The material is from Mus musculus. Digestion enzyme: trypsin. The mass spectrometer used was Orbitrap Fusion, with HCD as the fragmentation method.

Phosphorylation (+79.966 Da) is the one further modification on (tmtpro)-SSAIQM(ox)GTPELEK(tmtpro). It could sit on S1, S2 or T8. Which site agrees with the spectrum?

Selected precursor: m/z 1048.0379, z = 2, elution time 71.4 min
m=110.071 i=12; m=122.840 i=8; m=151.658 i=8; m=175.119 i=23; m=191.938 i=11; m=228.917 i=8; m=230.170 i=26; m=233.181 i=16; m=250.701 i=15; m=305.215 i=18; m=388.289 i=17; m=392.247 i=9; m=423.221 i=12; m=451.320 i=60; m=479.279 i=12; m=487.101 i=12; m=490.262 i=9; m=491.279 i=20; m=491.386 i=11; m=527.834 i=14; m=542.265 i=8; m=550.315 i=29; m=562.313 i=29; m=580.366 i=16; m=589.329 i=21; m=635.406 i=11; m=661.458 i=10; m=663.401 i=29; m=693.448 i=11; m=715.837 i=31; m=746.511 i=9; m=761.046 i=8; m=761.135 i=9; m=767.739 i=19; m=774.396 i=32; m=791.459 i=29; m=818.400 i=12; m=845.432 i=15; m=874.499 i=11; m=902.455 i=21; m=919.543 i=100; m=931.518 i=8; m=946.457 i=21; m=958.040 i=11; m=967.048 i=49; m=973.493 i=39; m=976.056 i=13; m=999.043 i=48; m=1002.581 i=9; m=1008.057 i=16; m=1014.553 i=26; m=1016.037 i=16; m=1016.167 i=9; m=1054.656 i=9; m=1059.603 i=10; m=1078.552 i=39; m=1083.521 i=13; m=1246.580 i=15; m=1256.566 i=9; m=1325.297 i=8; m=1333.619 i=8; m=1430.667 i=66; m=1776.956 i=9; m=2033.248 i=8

Take b3 at 550.315, b4 at 663.401 and b5 at 791.459: this evidence fits T8 and not S2. T8, not S1, is consistent with b3 at 550.315, b4 at 663.401 and b5 at 791.459. The residue carrying it is T8: (tmtpro)-SSAIQM(ox)GT(ph)PELEK(tmtpro).

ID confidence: almost certain, 99%
Fragment annotation: 919.543 y5, 451.320 y1, 999.043 precursor-H3PO4++, 1078.552 b8-H3PO4, 550.315 b3, 663.401 b4, 791.459 b5, 305.215 tag ion, 580.366 y2, 1016.037 precursor-CH4SO++, 1083.521 y6-NH3, 479.279 b2, 693.448 y3, 635.406 a4, 874.499 b6-CH4SO, 1059.603 y7-H3PO4, 1256.566 b9-NH3, 1002.581 y6-H3PO4, 392.247 b1, 931.518 b7-CH4SO, 542.265 y6-NH3++